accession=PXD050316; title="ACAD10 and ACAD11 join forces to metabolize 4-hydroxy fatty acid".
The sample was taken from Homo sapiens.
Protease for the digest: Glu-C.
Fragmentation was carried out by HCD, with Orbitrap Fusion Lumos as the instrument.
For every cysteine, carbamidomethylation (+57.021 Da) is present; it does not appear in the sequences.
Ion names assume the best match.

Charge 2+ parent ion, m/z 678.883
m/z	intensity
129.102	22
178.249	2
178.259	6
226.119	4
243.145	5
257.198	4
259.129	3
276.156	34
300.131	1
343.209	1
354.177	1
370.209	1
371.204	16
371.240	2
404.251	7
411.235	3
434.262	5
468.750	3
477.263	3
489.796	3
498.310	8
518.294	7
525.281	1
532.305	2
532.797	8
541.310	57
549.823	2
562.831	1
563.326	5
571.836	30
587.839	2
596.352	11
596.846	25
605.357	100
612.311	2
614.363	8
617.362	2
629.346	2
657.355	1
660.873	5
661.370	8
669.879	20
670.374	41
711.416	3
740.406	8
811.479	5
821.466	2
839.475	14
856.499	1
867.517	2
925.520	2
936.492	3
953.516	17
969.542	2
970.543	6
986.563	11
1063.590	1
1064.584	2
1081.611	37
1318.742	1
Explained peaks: 276.156 [y2], 404.251 [y3], 518.294 [y4], 617.362 [y5], 986.563 [y9], 571.836 [y10^2], 629.346 [y11^2], 371.204 [b3], 525.281 [b5], 612.311 [b6], 740.406 [b7], 839.475 [b8], 953.516 [b9], 477.263 [b9^2], 1081.611 [b10], 541.310 [b10^2], 605.357 [b11^2], 259.129 [y2-NH3], 969.542 [y9-NH3], 562.831 [y10-H2O^2], 563.326 [y10-NH3^2], 354.177 [b3-NH3], 821.466 [b8-H2O], 411.235 [b8-H2O^2], 936.492 [b9-NH3], 468.750 [b9-NH3^2], 1064.584 [b10-NH3], 532.305 [b10-H2O^2], 532.797 [b10-NH3^2], 596.352 [b11-H2O^2], 596.846 [b11-NH3^2], 343.209 [a3], 811.479 [a8], 925.520 [a9], 669.879 [parent-H2O^2], 670.374 [parent-NH3^2], 243.145 [NK internal], 257.198 [KK internal], 370.209 [PGSK internal], 371.240 [NKK internal]
Candidate peptides:
- VDRPGSKVNKKE (very high)
Mods: none
Calculated mass: 1355.7521 Da
Cleavages seen: 10 of 11
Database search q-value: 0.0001
Protein: Large ribosomal subunit protein uL3 (RPL3, P39023)